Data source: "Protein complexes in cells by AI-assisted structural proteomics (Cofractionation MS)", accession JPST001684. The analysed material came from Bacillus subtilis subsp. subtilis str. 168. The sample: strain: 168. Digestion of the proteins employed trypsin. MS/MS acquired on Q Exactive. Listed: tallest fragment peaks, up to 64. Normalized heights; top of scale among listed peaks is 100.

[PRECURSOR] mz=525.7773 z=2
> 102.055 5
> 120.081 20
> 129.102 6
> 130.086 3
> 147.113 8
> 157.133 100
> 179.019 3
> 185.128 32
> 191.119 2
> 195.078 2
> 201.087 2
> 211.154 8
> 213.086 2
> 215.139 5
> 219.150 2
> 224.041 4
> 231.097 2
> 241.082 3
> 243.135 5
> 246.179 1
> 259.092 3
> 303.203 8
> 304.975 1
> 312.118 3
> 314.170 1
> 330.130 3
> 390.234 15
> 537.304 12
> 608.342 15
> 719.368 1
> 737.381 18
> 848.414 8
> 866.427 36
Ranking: {"ALEEAFSGVK": "99%"}
Modified residues: none
Elemental formula: C47H75N11O16
Calculated mass: 1049.5393 Da
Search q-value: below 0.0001
Protein's organism: Bacillus subtilis
Order not shown by the fragments: A1-L2
Fragment annotation: 147.113 y1 | 246.179 y2 | 303.203 y3 | 390.234 y4 | 537.304 y5 | 608.342 y6 | 737.381 y7 | 866.427 y8 | 185.128 b2 | 314.170 b3 | 129.102 y1-H2O | 130.086 y1-NH3 | 719.368 y7-H2O | 848.414 y8-H2O | 157.133 a2 | 201.087 int. EA | 215.139 int. LE-CO | 231.097 int. EE-CO | 241.082 int. EE-H2O | 243.135 int. LE | 259.092 int. EE | 312.118 int. EEA-H2O | 330.130 int. EEA | 102.055 imm E | 120.081 imm F